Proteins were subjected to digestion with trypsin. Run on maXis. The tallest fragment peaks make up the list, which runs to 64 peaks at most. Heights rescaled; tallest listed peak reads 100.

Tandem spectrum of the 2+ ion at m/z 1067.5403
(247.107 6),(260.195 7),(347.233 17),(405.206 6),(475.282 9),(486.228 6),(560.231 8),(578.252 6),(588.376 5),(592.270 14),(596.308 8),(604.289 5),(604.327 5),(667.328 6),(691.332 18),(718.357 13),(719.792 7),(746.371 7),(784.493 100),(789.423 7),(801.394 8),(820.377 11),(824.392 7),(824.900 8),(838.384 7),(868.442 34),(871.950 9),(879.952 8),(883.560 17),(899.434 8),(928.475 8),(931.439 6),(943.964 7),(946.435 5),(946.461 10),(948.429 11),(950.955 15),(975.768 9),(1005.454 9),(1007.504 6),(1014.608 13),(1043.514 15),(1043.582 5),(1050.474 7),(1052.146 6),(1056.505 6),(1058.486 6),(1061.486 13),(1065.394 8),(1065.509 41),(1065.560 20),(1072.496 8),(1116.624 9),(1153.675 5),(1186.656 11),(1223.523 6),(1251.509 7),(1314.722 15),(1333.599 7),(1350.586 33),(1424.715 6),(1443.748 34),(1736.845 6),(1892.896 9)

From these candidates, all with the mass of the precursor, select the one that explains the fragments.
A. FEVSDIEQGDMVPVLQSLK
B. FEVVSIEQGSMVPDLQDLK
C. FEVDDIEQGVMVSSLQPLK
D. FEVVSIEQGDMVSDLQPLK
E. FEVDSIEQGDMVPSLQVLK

It's A: FEVSDIEQGDMVPVLQSLK. How many b and y ions match? 18 for A, 2 for B, 2 for C, 2 for D and 15 for E.

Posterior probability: 99%
Fragment ions:
260.195: y2
347.233: y3
475.282: y4
588.376: y5
784.493: y7
883.560: y8
1014.608: y9
1186.656: y11
1314.722: y12
1443.748: y13
879.952: y16++
578.252: b5
691.332: b6
820.377: b7
948.429: b8
1005.454: b9
1251.509: b11
1350.586: b12
560.231: b5-H2O
1223.523: a11